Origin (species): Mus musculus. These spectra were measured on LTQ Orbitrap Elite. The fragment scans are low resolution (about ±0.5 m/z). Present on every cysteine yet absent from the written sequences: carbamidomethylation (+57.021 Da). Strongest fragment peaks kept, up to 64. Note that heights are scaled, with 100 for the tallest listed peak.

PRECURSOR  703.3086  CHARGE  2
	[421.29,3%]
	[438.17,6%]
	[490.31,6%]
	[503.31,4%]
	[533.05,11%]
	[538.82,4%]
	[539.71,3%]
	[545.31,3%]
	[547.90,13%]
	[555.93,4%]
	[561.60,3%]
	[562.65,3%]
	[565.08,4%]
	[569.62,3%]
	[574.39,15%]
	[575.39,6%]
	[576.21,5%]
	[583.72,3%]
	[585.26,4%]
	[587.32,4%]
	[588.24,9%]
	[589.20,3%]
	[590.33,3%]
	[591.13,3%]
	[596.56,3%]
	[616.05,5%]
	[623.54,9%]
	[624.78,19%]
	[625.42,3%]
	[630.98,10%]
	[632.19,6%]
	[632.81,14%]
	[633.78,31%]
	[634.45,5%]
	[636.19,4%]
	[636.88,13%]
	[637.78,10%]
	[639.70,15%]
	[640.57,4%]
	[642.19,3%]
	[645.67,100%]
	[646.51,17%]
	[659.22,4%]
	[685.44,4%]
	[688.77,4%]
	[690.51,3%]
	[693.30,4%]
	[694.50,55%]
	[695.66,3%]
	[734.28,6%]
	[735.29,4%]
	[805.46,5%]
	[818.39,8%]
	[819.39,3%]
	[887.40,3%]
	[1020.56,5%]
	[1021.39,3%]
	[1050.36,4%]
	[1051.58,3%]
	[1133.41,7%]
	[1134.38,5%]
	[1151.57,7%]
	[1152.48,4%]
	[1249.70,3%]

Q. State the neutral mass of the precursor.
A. (m/z − 1.00728) × 2 = 1404.603 Da.

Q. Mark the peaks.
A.
421.29 b3
490.31 b4-H3PO4
503.31 y4
574.39 y5
575.39 y5 M+1
588.24 b4
589.20 b4 M+1
694.50 precursor-H2O++
734.28 b6-H3PO4
805.46 b7-H3PO4
818.39 y7
819.39 y7 M+1
887.40 y8-H3PO4
1020.56 b9-H3PO4
1021.39 b9-H3PO4 M+1
1050.36 y9-H3PO4
1133.41 b10-H3PO4
1134.38 b10-H3PO4 M+1
1151.57 y10-H3PO4
1152.48 y10-H3PO4 M+1

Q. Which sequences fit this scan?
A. RTYS[+79.9663]DEASQLR - 95%

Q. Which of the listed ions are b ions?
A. b3 and b4.

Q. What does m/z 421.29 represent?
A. m/z 421.29: b3, the first 3 residues (RTY), charge 1+.

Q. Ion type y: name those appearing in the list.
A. y4, y5 and y7.

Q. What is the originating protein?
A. Rab11 family-interacting protein 5 (Rab11fip5, Q8R361), residues 304 to 314.